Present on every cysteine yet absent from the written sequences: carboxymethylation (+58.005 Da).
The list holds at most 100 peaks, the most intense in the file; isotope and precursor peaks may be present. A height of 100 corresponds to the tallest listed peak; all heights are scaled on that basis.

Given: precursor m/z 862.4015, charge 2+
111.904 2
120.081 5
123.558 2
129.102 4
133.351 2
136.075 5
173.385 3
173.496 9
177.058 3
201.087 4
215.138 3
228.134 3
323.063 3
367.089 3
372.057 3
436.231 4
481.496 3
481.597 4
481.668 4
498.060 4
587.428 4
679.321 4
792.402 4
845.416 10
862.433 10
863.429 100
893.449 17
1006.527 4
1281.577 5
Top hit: EALENCITLQDFNR [0.99]
Modifications: only the fixed ones | Formula: C72H114N20O27S | Theoretical neutral mass: 1722.7883 Da | Taxon: Homo sapiens | Precursor neutral mass: 1722.788 Da
Assignments: 120.081 immonium F, 201.087 b2, 436.231 y3, 679.321 y5, 792.402 y6, 893.449 y7, 1006.527 y8, 1281.577 y10

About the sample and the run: The specimen is from Homo sapiens. Recorded for this sample: material: immortalized podocytes, streptavidin pulldown; treatment: BioID bait Cdc42; genotype: wild type. Enzyme used for proteolysis: trypsin. Source instrument: Orbitrap Fusion.